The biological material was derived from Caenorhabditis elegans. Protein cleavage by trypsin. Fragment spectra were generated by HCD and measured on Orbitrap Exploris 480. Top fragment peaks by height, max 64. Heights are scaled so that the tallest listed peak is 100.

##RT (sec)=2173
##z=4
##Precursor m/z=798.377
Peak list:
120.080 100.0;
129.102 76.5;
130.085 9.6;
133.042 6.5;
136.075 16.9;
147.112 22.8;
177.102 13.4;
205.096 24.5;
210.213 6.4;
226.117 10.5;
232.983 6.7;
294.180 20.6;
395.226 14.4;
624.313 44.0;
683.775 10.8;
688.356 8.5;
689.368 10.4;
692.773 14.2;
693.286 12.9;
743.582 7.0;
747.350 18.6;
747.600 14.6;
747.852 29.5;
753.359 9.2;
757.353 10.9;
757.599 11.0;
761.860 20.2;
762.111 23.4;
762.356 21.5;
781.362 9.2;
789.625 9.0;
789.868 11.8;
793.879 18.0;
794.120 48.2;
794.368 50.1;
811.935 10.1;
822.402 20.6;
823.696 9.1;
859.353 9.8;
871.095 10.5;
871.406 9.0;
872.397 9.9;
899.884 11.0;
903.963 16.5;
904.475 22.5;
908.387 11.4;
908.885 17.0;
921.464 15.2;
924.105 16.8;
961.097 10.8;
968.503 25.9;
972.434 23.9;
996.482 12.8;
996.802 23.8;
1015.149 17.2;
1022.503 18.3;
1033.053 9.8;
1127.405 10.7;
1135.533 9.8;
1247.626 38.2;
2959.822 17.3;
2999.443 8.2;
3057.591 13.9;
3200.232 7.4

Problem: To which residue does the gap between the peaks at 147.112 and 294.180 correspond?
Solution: With a residue mass of 147.068, phenylalanine (F) matches the gap of 147.068.

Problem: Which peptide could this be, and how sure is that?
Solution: FGSEC[+57.0215]KEC[+57.0215]EKEGQFVKPQTVYTYTFK, firm, 99%

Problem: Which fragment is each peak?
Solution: y1 +K = 147.112 | y2 +F = 294.180 | y3 +T = 395.226 | y6 +YTY = 822.402 | y7 +V = 921.464 | y8 +T = 1022.503 | y10 +PQ = 1247.626 | y10^2+ = 624.313 | y11^2+ +K = 688.356 | y15^2+ = 903.963 | y16^2+ +E = 968.503 | y22^3+ = 924.105 | y24^4+ +SE = 747.350 | y25^3+ +G = 1015.149 | b2 +FG = 205.096 | b9 = 1127.405 | b11^2+ +KE = 692.773 | b15^2+ = 908.387 | b16^2+ +K = 972.434 | b19^2+ +PQT = 1135.533 | b19^3+ = 757.353 | y1-H2O = 129.102 | y1-NH3 = 130.085 | b11-H2O^2+ = 683.775 | b15-NH3^2+ = 899.884 | a2 = 177.102 | prec-H2O^4+ = 793.879 | prec-NH3^4+ = 794.120 | internal PQ = 226.117 | F immonium = 120.080 | C(cam) immonium = 133.042 | Y immonium = 136.075 | y24^4+ iso1 = 747.600 | y24^4+ iso2 = 747.852 | prec-NH3^4+ iso1 = 794.368 | b15^2+ iso1 = 908.885